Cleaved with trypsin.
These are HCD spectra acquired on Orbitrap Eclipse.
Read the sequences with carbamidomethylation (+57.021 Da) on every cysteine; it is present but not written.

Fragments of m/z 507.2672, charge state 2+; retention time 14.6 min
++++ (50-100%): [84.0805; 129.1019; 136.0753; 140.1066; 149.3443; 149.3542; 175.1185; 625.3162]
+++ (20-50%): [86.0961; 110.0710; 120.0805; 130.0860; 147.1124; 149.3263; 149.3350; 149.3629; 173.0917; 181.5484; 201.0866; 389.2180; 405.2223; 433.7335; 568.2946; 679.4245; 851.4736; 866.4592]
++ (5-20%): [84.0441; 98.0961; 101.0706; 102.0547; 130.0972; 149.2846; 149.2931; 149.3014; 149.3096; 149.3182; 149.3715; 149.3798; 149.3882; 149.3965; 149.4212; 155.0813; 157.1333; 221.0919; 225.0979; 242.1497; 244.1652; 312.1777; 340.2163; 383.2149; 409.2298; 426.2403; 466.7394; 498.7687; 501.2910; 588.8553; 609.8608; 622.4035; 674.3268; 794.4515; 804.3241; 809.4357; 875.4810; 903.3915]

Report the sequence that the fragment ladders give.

The 2+ precursor at m/z 507.2672 corresponds to a neutral mass of 1012.520 Da.

Reading from the C-terminal end, the y series starts at water plus a proton (19.018):
y1 175.1185: +156.1007 = R
y2 312.1777: +137.0592 = H
y3 383.2149: +71.0372 = A
y5 568.2946: +185.0797 = a gap, perhaps A + N, or G + Q
y6 625.3162: +57.0216 = G
y? 809.4357: +184.1195 = a gap, perhaps A + L/I
y? 866.4592: +57.0235 = G
Difference between MH+ and the last y ion: 147.07 = F

Combined: FG<184.1195>G<185.0797>AHR. These steps give only the mass of each gap.

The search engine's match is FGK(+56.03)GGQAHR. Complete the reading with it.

The gap of 184.1195 is K(+56.03), calculated 184.121.
The gap of 185.0797 is GQ, calculated 185.080.
Peptide mass: 1012.520 Da (calculated).

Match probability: 0.90
Peak identities: y1 = 175.1185; y2 = 312.1777; y3 = 383.2149; y5 = 568.2946; y6 = 625.3162; y7 = 809.4357; y7++ = 405.2223; y8 = 866.4592; y8++ = 433.7335; b3 = 389.2180; imm Q-NH3 = 84.0441; imm Q = 101.0706; imm H = 110.0710; imm F = 120.0805